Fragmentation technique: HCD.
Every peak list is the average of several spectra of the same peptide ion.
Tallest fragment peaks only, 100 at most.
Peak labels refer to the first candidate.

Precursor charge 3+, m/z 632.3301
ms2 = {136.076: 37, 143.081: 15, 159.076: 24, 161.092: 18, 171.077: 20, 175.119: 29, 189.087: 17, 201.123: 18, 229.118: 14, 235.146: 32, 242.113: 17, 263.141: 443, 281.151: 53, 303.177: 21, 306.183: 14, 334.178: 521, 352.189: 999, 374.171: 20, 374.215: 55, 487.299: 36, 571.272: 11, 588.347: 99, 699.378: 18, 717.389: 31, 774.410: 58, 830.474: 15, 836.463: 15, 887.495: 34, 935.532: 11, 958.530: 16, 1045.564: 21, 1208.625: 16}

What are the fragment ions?
588.347: y5, 374.215: y3, 136.076: immonium Y, 487.299: y4, 717.389: y6, 175.119: y1, 303.177: y2, 171.077: b2-H2O, 161.092: a2, 699.378: y6-H2O, 242.113: b3-H2O, 189.087: b2, 830.474: y7, 571.272: b6-H2O

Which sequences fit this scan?
STAESIVYS(+56.03)ALETLAQR - 99%

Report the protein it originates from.
Small ribosomal subunit protein uS7 (rpsG, P02359), residues 37 to 53.